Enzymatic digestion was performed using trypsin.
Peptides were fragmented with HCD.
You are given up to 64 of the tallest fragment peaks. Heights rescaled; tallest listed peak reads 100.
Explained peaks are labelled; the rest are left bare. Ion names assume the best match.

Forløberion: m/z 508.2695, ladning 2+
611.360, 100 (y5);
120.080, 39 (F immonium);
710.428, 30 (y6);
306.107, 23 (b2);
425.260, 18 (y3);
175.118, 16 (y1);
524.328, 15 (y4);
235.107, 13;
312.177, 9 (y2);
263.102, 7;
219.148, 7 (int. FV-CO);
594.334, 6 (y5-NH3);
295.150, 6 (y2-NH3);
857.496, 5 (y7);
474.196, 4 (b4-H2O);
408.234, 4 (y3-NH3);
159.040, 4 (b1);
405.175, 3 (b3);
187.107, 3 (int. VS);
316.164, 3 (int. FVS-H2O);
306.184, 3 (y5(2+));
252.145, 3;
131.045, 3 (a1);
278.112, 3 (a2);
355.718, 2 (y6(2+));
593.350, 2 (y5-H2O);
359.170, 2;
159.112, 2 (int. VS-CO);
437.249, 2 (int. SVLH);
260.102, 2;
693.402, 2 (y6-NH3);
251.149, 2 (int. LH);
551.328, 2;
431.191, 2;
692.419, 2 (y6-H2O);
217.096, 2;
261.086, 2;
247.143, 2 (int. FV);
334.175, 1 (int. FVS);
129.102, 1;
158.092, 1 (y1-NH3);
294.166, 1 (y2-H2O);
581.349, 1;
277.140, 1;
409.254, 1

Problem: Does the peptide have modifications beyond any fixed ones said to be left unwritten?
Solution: Yes. Modification entry: carbamylation on the N-terminus.

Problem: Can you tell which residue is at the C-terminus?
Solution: The residue is arginine (R).

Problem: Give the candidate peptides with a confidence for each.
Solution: [Carbamyl]-DFVSVLHR (secure)

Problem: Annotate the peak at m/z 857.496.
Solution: The annotation at m/z 857.496 is y7, which stands for the last 7 residues (FVSVLHR), charge 1+.

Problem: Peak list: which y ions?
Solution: y1, y2, y3, y4, y5, y6 and y7.